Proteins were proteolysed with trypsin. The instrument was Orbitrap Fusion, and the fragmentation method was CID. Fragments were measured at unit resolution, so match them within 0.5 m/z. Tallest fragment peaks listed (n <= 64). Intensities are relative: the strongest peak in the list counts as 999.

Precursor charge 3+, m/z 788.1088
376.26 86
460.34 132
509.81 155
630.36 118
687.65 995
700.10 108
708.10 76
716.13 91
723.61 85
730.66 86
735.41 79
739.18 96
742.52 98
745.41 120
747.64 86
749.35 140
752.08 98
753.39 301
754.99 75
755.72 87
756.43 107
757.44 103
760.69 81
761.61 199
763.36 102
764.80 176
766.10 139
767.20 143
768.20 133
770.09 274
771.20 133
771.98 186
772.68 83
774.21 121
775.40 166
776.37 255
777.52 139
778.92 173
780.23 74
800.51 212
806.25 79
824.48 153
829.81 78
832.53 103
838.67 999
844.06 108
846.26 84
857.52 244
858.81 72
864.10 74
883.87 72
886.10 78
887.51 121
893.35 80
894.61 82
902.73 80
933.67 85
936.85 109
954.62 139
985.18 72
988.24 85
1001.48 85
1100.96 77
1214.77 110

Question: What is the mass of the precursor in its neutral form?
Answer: Mass (neutral) 2361.305 Da, computed as (m/z − 1.00728) × 3.

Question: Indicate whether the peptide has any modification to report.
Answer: Yes, record a TMT 6/10/11-plex tag on the N-terminus and acetylation on K6.

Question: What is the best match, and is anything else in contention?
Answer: (tmt)-LHVAVK(ac)VLQDMGLPTGAEGR
Conf.: almost certain

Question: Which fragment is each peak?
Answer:
  838.67 b13 2+
  687.65 y7
  753.39 b11 2+
  857.52 y9
  800.51 y8
  460.34 b6 2+
  902.73 b6-NH3

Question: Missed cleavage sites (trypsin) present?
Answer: Zero.

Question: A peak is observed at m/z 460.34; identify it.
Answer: What appears at m/z 460.34 is b6 2+, namely the first 6 residues (LHVAVK), charge 2+.

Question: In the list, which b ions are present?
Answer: b6, b11 and b13.